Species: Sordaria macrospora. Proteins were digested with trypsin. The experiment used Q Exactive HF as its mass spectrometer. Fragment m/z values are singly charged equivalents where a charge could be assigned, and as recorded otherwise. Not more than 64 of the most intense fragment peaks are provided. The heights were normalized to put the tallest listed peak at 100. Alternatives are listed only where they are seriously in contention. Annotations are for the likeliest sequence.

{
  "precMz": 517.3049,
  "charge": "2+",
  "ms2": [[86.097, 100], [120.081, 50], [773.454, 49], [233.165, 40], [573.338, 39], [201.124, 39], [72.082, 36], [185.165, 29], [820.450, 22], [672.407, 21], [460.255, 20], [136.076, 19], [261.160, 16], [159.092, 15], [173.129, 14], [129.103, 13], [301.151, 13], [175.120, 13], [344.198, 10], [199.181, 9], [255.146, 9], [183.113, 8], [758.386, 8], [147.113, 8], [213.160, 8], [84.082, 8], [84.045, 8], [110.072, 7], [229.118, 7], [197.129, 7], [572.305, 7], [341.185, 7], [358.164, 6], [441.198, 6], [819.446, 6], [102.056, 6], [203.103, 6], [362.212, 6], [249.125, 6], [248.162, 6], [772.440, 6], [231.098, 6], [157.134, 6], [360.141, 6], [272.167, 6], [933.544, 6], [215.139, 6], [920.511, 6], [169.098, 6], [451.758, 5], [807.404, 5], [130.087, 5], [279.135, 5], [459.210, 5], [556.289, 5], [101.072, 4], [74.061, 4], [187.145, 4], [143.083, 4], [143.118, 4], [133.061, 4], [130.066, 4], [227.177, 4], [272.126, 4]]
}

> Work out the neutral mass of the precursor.
In daltons, 1032.595, from (m/z − 1.00728) × 2.

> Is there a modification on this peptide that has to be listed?
No, nothing to report.

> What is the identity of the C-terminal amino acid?
Arginine (R)

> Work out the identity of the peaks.
y1 (175.120), y4 (460.255), y5 (573.338), y6 (672.407), y7 (773.454), y8 (920.511), b2 (261.160), b3 (362.212), y2-NH3 (255.146), y8-H2O(2+) (451.758), b3-H2O (344.198), a2 (233.165), internal-TV-CO (173.129), internal-TV-H2O (183.113), internal-VL-CO (185.165), internal-TV (201.124), internal-VL (213.160), internal-FT (249.125), V immonium (72.082), T immonium (74.061), L/I immonium (86.097), F immonium (120.081)

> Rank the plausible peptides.
LFTVLSTPR
Match probability: 0.99